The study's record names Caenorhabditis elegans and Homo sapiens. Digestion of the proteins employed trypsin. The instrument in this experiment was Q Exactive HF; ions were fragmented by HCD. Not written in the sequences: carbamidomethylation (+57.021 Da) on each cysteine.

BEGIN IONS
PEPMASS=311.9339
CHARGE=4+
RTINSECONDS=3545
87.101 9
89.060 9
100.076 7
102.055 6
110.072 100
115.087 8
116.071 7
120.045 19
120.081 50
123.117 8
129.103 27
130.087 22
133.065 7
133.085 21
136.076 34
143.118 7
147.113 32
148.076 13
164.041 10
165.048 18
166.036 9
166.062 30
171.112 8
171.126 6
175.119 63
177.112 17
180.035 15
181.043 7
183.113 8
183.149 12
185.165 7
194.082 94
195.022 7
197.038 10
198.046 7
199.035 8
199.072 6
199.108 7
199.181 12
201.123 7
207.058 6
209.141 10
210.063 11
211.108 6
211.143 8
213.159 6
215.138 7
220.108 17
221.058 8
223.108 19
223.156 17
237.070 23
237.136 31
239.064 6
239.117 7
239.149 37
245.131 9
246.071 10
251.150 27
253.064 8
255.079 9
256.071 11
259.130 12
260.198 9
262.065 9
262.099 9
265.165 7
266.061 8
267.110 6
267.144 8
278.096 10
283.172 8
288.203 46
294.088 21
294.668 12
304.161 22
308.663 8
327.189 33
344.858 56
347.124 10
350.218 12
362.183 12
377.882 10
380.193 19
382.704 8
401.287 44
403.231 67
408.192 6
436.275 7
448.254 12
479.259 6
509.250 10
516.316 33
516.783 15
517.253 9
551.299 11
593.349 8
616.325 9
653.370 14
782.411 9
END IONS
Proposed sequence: IVHLEHIVER - near certain
Modified residues: none
Theoretical neutral mass: 1243.7037 Da
Mass error: +2.2 ppm
Matched intensity: 31%
Backbone bonds with an ion: 9 of 9
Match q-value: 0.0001
Organism: Caenorhabditis elegans
Measured neutral mass: 1243.706 Da
Order not fixed by the main ion series: none
Peak labels: 102.055 = imm E | 110.072 = imm H | 175.119 = y1 | 185.165 = a2 | 213.159 = b2 | 304.161 = y2 | 327.189 = y5 2+ | 344.858 = y8 3+ | 350.218 = b3 | 362.183 = HLE-H2O internal | 377.882 = y9 3+ | 380.193 = HLE internal | 382.704 = y6-H2O 2+ | 403.231 = y3 | 448.254 = y7 2+ | 479.259 = VHLE internal | 516.316 = y4 | 516.783 = y8 2+ | 517.253 = HLEH internal | 653.370 = y5 | 782.411 = y6